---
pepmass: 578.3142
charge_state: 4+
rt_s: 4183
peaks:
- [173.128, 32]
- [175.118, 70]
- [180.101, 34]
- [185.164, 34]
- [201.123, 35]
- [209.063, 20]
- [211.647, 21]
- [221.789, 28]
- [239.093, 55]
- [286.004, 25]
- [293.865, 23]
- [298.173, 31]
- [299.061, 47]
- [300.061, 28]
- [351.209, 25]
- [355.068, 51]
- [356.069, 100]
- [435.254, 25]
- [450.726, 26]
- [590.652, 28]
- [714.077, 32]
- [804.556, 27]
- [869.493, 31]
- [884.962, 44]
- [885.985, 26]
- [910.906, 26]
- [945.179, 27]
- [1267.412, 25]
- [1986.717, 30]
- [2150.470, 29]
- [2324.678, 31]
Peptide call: LPSLMPGAGHLVHMPAHIYIR [0.90]
Modified residues: none
Peak annotations: y1 (175.118), y16²⁺ (884.962), y7 (869.493), b3 (298.173), y5²⁺ (351.209), y7²⁺ (435.254)

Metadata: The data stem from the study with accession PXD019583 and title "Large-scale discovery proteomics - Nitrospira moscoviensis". Sampled organism(s): Nitrospira moscoviensis. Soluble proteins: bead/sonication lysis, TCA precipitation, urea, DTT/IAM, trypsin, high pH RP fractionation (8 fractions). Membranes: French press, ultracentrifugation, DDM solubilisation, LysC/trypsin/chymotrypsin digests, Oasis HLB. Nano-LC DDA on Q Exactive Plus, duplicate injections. Experimental condition: run type: fraction series; strain: M-1; genome: NZ_CP011801.1; material: cells; medium: NOB mineral salts medium with nitrite; setting: membrane bioreactor, steady state; extract: soluble protein fraction, high pH reversed-phase fractionated; fraction: high pH fraction 8. Peptides were produced with trypsin as the protease.